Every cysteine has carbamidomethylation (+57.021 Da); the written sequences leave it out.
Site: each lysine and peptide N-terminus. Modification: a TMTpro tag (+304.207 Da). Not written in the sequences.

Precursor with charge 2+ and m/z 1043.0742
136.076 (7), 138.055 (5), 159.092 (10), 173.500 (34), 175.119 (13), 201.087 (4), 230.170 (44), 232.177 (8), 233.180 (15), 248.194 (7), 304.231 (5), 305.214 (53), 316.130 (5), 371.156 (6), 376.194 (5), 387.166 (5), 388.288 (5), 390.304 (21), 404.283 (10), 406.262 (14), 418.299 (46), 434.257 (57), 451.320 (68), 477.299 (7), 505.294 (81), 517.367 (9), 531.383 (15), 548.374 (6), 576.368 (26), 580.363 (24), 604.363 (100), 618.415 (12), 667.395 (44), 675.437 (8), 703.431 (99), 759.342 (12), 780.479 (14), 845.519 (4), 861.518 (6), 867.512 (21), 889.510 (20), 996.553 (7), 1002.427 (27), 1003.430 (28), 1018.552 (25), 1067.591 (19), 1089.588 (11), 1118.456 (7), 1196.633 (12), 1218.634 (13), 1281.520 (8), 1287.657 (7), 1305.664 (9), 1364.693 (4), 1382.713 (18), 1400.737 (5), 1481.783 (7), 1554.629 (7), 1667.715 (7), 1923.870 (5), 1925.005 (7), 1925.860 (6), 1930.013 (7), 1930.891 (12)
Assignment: EAVVWEAESLSEK, 99%
PTMs: only the fixed ones | Calculated mass: 2084.1287 Da | Precursor mass error: +2.5 ppm | Bond coverage: 12 of 12 | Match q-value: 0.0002 | Neutral mass: 2084.134 Da
Annotation:
136.076 7 none
138.055 5 none
159.092 10 imm. W
173.500 34 none
175.119 13 none
201.087 4 int EA
230.170 44 none
232.177 8 none
233.180 15 none
248.194 7 none
304.231 5 none
305.214 53 intact tag
316.130 5 int WE
371.156 6 none
376.194 5 none
387.166 5 int WEA
388.288 5 none
390.304 21 none
404.283 10 none
406.262 14 a1
418.299 46 none
434.257 57 b1
451.320 68 y1
477.299 7 a2
505.294 81 b2
517.367 9 none
531.383 15 none
548.374 6 none
576.368 26 a3
580.363 24 y2
604.363 100 b3
618.415 12 none
667.395 44 y3
675.437 8 a4
703.431 99 b4
759.342 12 none
780.479 14 y4
845.519 4 none
861.518 6 a5
867.512 21 y5
889.510 20 b5
996.553 7 y6
1002.427 27 none
1003.430 28 none
1018.552 25 b6
1067.591 19 y7
1089.588 11 b7
1118.456 7 none
1196.633 12 y8
1218.634 13 b8
1281.520 8 none
1287.657 7 b9-H2O
1305.664 9 b9
1364.693 4 y9-H2O
1382.713 18 y9
1400.737 5 b10-H2O
1481.783 7 y10
1554.629 7 none
1667.715 7 none
1923.870 5 none
1925.005 7 none
1925.860 6 none
1930.013 7 none
1930.891 12 none
Probable co-eluting peptide: LISWYDNEYGYSNR/2 at m/z 1042.50, with y1 175.119, y3 376.194, b2 531.383, b3 618.415, y6 759.342, y8 1002.427

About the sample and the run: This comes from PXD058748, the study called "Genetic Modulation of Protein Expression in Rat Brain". Source species: Rattus norvegicus. Cleavage enzyme: trypsin. Acquisition details: instrument Orbitrap Fusion, fragmentation HCD.